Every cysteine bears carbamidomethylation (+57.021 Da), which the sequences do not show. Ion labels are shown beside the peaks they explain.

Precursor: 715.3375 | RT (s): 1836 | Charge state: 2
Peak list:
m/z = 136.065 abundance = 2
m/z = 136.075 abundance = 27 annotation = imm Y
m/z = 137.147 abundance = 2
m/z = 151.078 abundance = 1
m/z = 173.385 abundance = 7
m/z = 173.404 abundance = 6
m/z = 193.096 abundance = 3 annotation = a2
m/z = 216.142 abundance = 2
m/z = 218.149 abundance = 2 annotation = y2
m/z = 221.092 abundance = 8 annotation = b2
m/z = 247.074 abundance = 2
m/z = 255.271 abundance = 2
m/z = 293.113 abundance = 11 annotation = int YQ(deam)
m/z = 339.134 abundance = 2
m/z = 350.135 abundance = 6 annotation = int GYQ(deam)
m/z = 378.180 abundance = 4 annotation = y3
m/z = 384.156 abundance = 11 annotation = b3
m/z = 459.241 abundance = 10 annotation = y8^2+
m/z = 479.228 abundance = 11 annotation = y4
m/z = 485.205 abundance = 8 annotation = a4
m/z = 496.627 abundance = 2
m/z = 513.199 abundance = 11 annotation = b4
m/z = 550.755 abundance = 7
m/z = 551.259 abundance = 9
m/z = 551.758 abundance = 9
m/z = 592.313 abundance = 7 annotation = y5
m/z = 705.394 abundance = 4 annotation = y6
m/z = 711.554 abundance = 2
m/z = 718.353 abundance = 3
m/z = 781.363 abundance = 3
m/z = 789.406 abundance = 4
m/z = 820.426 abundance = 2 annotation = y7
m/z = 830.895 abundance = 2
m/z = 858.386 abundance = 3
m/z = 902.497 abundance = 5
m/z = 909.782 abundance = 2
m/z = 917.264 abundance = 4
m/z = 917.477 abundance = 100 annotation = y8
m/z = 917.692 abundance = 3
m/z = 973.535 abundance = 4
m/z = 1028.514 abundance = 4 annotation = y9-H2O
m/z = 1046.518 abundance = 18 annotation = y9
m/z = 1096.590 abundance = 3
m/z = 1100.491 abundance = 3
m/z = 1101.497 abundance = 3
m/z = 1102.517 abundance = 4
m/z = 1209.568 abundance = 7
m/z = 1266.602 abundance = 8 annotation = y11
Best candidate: YGYQ(deam)PDIITCAK [almost certain, 99%]
Theoretical neutral mass: 1428.6595 Da | Precursor error: +0.6 ppm | Share of listed intensity explained: 70% | Protein's organism: Ferrimicrobium acidiphilum | Precursor neutral mass: 1428.660 Da

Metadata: Source organism: Ferrimicrobium acidiphilum DSM 19497. Experimental condition: run type: fraction series; strain: DSM 19497; material: cells; fraction: basic reverse phase fraction 07. Enzymatic digestion was performed using trypsin. Spectra from Orbitrap Fusion, fragmentation method HCD.